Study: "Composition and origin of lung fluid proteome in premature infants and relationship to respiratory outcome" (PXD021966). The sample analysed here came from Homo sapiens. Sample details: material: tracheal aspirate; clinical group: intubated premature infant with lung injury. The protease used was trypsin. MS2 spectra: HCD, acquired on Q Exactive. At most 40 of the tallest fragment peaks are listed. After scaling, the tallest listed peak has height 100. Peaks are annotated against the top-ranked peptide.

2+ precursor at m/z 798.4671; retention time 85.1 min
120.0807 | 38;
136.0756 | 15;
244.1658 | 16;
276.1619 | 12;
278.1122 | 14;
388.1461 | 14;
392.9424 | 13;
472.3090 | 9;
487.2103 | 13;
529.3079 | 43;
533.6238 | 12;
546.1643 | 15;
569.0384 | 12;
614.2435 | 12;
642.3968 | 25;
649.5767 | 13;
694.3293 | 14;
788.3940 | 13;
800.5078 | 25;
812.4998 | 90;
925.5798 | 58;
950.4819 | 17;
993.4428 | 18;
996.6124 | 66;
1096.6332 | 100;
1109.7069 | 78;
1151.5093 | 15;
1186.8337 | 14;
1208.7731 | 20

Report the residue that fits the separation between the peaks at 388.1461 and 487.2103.
With a residue mass of 99.0684, valine (V) matches the gap of 99.0642.

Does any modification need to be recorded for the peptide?
No modifications to list.

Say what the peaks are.
y2 276.1619, y5 529.3079, y6 642.3968, y8 812.4998, y9 925.5798, y10 996.6124, y11 1109.7069, y12 1208.7731, b5 388.1461, b6 487.2103

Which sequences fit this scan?
  SDGGAVLALGLLGPVTR [99%]

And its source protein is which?
Intercellular adhesion molecule 5 (ICAM5, Q9UMF0), residues 446 to 462.